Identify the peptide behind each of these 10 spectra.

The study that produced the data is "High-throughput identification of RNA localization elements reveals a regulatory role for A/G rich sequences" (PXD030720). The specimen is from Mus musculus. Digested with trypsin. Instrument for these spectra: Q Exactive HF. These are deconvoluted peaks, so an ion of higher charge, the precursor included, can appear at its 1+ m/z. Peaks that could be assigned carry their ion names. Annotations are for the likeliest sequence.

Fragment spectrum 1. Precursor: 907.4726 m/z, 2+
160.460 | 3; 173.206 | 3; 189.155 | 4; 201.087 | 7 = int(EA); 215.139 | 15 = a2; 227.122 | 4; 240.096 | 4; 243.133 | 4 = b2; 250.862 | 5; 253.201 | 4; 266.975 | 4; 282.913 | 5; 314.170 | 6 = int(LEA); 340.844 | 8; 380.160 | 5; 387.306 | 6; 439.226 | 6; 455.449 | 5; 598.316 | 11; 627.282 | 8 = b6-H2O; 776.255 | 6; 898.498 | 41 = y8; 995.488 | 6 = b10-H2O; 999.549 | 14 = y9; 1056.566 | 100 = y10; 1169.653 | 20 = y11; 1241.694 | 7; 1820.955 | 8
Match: ELEAMALGTPAEAIEIR
Confidence: 90%
Modifications: none | Error: +0.8 ppm

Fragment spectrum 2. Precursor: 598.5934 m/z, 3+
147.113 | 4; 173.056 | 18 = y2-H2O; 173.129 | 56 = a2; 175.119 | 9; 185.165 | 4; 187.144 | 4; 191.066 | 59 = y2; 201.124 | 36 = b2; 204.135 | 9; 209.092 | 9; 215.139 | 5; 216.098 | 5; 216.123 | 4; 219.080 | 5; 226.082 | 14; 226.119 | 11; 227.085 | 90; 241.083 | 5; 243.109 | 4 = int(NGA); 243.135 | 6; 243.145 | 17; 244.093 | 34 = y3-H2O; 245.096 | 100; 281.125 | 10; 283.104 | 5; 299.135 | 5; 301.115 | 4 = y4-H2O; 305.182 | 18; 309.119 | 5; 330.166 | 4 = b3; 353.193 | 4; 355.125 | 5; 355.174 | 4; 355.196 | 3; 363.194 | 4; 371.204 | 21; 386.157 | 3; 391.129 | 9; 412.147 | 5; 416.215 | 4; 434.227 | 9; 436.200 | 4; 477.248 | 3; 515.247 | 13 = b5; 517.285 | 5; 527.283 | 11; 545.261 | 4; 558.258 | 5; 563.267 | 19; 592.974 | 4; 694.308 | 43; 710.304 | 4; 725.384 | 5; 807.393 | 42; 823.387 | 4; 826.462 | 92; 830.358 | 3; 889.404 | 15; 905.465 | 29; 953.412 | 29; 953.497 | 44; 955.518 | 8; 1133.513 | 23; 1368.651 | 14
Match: TVENATSGETLEENGAGD
Confidence: 90%
Modifications: none | Error: -0.8 ppm | From protein: Proliferation-associated protein 2G4 (Pa2g4, P50580) | Taxon: Mus musculus

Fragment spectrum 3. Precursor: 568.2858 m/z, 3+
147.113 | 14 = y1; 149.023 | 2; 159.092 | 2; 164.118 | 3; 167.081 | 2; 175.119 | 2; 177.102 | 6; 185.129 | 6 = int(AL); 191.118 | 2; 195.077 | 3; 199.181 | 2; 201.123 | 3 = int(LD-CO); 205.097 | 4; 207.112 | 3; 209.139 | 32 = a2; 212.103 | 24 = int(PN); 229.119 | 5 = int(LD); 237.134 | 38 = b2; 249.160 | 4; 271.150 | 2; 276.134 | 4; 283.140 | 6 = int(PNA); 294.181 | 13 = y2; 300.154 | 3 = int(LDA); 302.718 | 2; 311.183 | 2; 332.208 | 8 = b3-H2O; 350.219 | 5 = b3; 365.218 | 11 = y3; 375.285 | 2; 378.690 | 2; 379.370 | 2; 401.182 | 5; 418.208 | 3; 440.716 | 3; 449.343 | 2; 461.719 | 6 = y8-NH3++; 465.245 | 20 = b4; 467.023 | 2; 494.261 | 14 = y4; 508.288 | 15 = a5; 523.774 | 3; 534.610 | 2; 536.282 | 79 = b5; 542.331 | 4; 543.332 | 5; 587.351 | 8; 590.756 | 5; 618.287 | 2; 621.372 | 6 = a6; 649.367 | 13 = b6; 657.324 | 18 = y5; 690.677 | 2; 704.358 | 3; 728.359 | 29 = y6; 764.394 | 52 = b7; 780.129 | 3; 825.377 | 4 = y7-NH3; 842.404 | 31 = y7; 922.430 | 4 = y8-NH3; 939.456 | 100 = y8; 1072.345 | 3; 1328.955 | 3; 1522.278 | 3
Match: HVLDALDPNAYEAFK
Confidence: 99%
Modifications: none | Error: -0.4 ppm | From protein: DNA ligase 3 (Lig3, P97386) | Taxon: Mus musculus

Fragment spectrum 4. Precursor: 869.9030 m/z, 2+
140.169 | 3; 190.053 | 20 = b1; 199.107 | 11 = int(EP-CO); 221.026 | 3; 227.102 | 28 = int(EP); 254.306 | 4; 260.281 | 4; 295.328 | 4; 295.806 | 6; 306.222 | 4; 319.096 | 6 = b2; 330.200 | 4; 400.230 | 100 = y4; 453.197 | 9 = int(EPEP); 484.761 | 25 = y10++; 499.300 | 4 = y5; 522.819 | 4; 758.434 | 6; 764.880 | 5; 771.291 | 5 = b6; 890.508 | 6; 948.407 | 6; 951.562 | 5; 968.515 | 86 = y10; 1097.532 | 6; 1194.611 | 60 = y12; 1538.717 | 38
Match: (+42.01)-M(+15.99)EPEPEPGSVEVPAGR
Confidence: 90%
Modifications: acetylation on the N-terminus and oxidation on M1 | Error: +2.0 ppm | From protein: tRNA-splicing endonuclease subunit Sen54 (Tsen54, Q8C2A2) | Taxon: Mus musculus

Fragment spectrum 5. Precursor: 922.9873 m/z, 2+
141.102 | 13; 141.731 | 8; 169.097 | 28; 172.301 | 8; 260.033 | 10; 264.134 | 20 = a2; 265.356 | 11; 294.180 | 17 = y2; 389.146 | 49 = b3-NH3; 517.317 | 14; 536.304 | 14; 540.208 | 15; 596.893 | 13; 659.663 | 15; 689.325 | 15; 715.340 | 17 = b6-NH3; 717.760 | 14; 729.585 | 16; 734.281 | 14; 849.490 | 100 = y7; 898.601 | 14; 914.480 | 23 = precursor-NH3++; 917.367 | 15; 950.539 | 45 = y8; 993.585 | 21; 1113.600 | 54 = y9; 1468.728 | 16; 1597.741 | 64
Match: QYNVNLYTPTMLIFK
Confidence: 90%
Modifications: none | Error: +3.1 ppm | From protein: DnaJ homolog subfamily C member 16 (Dnajc16, Q80TN4) | Taxon: Mus musculus

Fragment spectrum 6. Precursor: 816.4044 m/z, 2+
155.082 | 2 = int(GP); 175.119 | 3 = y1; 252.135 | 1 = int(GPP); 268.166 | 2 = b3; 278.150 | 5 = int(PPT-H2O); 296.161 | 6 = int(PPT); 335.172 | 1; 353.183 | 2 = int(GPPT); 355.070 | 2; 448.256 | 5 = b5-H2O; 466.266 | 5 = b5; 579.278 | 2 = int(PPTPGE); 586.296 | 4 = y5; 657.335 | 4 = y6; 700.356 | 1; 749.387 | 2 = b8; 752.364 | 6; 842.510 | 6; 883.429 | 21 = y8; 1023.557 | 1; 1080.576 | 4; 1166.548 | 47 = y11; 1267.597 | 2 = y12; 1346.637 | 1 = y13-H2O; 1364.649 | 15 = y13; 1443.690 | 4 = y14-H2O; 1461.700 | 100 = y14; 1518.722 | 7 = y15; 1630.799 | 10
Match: LGPPTPGEPEAPAQDR
Confidence: 99%
Modifications: none | Error: -0.5 ppm

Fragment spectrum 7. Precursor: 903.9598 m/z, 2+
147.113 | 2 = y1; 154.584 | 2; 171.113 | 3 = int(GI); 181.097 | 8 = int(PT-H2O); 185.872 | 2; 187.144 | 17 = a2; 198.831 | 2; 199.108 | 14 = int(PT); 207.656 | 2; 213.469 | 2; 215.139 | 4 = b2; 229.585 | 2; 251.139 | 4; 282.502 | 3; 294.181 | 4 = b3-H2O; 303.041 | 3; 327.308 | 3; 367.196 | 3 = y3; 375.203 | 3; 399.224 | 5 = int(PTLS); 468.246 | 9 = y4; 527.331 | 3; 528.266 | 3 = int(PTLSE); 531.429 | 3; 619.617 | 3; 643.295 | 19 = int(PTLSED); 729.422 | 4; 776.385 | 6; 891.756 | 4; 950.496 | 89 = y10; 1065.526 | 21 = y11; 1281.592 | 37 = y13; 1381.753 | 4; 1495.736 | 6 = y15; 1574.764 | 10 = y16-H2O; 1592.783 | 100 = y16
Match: TLPTLSEDPSGAGITGYK
Confidence: 90%
Modifications: none | Error: +0.2 ppm | From protein: Transient receptor potential cation channel subfamily V member 2 (Trpv2, Q9WTR1) | Taxon: Mus musculus

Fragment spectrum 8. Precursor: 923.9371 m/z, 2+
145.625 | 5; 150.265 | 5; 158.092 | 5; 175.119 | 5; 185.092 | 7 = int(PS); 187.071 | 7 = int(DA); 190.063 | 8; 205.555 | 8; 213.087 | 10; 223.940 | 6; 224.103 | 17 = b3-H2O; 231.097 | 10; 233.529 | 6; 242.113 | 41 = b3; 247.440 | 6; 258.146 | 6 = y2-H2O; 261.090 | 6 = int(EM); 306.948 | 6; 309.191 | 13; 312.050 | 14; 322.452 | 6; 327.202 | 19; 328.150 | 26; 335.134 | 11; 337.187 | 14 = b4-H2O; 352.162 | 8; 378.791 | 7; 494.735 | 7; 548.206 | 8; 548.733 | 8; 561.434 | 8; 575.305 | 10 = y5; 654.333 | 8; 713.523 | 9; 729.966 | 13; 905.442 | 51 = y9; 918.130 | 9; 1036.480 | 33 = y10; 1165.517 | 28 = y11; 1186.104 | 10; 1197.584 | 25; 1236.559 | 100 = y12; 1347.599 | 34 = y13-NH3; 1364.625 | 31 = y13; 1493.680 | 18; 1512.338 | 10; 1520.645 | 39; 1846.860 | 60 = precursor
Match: GPSIQQAEMGAAMDALEK
Confidence: 90%
Modifications: none | Error: -0.2 ppm

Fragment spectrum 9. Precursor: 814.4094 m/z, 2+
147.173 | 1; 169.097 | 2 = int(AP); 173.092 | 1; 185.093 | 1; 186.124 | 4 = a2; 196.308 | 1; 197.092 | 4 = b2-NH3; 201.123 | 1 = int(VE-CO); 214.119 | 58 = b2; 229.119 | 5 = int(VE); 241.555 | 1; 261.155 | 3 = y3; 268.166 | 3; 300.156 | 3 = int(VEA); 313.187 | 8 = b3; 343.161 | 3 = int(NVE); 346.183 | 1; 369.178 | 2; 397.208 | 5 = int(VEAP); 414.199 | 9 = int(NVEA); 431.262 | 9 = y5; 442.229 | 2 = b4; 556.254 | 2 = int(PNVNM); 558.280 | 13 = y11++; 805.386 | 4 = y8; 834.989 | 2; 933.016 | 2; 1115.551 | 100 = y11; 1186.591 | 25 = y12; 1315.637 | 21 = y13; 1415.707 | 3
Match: VNVEAPNVNMEGLGGK
Confidence: 90%
Modifications: none | Error: +0.4 ppm | From protein: AHNAK nucleoprotein (Ahnak, E9Q616) | Taxon: Mus musculus

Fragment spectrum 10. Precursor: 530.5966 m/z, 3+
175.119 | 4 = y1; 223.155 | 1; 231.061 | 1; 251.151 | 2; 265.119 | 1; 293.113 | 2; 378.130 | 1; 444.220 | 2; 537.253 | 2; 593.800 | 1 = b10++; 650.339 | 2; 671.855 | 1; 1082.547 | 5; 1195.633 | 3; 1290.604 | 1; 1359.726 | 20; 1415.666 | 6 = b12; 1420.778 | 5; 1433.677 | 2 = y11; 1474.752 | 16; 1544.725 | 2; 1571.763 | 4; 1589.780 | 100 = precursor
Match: GVREEQRSPFNDR
Confidence: 90%
Modifications: none | Error: -1.7 ppm | From protein: Pre-mRNA cleavage complex 2 protein Pcf11 (Pcf11, G3X9Z4) | Taxon: Mus musculus